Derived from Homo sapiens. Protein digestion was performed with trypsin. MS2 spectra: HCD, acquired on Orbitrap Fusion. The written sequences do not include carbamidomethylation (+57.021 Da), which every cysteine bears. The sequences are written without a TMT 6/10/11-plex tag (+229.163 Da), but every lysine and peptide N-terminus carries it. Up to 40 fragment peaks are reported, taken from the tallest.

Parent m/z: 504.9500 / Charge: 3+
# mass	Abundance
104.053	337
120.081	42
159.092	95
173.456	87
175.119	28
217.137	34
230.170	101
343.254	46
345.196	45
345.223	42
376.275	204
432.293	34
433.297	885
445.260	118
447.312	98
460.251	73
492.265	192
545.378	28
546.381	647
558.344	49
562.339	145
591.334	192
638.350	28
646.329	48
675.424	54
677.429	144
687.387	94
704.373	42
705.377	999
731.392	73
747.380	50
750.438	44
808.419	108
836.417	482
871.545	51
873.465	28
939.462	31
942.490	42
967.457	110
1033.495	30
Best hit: DFVNMMLGK (confident)
Calculated mass: 1511.8246 Da | Mass error: +2.4 ppm | Bond coverage: 8 of 8 | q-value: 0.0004 | Observed mass: 1511.828 Da | Order not fixed by the main ion series: none
Ion assignments: 705.377 b4, 433.297 y2, 546.381 y3, 836.417 b5, 104.053 M immonium, 376.275 y1, 492.265 b2, 591.334 b3, 967.457 b6, 808.419 a5, 230.170 cleaved tag, 345.196 b1, 120.081 F immonium, 939.462 a6